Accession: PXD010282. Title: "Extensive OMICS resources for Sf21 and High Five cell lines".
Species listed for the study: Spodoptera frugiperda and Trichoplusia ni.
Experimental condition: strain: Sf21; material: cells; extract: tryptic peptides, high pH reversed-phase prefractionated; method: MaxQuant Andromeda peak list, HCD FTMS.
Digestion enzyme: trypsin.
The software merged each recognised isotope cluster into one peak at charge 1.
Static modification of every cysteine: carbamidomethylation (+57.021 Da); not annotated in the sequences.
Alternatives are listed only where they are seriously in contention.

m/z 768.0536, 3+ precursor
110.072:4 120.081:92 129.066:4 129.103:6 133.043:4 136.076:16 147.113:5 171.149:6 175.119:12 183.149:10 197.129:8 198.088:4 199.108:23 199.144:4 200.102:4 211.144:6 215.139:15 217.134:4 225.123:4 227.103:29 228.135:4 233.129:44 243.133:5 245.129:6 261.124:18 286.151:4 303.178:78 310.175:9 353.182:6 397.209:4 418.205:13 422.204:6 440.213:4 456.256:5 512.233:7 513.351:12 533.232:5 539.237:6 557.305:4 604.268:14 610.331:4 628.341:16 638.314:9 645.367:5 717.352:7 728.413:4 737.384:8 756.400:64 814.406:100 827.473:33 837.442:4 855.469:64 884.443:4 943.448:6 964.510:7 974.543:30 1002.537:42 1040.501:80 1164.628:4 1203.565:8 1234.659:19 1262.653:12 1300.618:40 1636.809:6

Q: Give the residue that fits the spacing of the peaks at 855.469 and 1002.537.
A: A gap of 147.068 fits phenylalanine (F), residue mass 147.068.

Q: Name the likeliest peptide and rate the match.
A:
- GRLETAQVFPYPEPLADDQR: 99%

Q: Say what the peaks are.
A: imm. F 120.081 | imm. Y 136.076 | y1 175.119 | PL-CO internal 183.149 | PE-CO internal 199.108 | AQ internal 200.102 | PL internal 211.144 | LE-CO internal 215.139 | FP-CO internal 217.134 | LE-H2O internal 225.123 | PE internal 227.103 | QV internal 228.135 | PY-CO internal 233.129 | LE internal 243.133 | FP internal 245.129 | PY internal 261.124 | y2-NH3 286.151 | y2 303.178 | PLAD internal 397.209 | y3 418.205 | b4 456.256 | PLADD internal 512.233 | y4 533.232 | b5 557.305 | y5 604.268 | b6-H2O 610.331 | b6 628.341 | y6 717.352 | b7 756.400 | y7 814.406 | a8 827.473 | b8 855.469 | y8 943.448 | a9 974.543 | b9 1002.537 | y9 1040.501 | y10 1203.565 | a11 1234.659 | b11 1262.653 | y11 1300.618

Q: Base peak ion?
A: m/z 814.406 is due to y7, that is, the last 7 residues (PLADDQR), charge 1+.